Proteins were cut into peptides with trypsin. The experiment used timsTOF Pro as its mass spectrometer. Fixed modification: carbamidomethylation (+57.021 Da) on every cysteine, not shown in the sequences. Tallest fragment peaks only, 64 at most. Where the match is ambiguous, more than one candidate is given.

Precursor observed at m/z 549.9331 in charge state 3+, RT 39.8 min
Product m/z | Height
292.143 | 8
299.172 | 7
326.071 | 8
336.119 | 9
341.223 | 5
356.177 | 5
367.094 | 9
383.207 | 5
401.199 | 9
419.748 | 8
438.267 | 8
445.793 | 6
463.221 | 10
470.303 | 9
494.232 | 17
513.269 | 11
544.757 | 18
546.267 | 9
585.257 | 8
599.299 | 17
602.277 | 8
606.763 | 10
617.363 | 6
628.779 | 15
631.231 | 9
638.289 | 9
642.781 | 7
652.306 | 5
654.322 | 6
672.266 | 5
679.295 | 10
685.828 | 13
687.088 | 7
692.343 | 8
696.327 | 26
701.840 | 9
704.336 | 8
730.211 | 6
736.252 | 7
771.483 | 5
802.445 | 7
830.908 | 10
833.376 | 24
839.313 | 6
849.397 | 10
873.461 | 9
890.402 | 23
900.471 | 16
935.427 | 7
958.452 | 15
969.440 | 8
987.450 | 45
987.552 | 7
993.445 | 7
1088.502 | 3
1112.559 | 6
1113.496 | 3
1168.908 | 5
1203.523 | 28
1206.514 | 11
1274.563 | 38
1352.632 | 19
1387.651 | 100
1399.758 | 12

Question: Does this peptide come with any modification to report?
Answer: No reportable modification.

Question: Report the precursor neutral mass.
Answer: 1646.777 Da, i.e. (m/z − 1.00728) × 3.

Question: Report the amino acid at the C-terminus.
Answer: Residue: arginine (R).

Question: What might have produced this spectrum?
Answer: FIIADTPGHEQYTR
Est. probability: 90%

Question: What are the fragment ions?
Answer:
internal IADT	401.20
y12 3+	463.22
y8 2+	494.23
y9 2+	544.76
y10 2+	602.28
y11-H2O 2+	628.78
y5-NH3	679.30
y12-NH3 2+	685.83
y5	696.33
y6	833.38
y7	890.40
y8-H2O	969.44
y8	987.45
y9	1088.50
y10	1203.52
y11	1274.56
y12	1387.65